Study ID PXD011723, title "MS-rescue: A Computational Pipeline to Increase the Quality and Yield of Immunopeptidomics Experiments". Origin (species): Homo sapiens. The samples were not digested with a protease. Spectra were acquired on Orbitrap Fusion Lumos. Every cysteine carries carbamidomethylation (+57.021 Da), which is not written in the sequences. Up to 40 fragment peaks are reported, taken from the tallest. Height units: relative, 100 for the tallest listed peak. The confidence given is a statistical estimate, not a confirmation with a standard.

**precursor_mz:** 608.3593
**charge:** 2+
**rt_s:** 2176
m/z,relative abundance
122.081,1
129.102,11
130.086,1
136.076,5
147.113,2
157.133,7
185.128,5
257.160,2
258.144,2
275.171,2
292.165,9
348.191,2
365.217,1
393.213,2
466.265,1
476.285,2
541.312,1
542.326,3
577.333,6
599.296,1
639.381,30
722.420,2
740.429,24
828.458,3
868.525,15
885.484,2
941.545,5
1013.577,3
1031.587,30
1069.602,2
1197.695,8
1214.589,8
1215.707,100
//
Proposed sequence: AIYKTPPGIQK
Certainty: 99%
Modified residues: none
Molecular formula: C57H94N14O15
Monoisotopic mass: 1214.7023 Da
Matched intensity: 93%
Bonds covered: 8 of 10
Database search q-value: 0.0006
Neutral mass: 1214.704 Da
Matched peaks:
  129.102 y(1)-H2O
  130.086 y(1)-NH3
  136.076 imm. Y
  147.113 y(1)
  157.133 a(2)
  185.128 b(2)
  257.160 y(2)-H2O
  258.144 y(2)-NH3
  275.171 y(2)
  292.165 int YK
  348.191 b(3)
  365.217 int PPGI
  393.213 int YKT
  476.285 b(4)
  542.326 y(5)
  577.333 b(5)
  639.381 y(6)
  722.420 y(7)-H2O
  740.429 y(7)
  828.458 b(8)
  868.525 y(8)
  941.545 b(9)
  1013.577 y(9)-H2O
  1031.587 y(9)
  1069.602 b(10)
  1215.707 p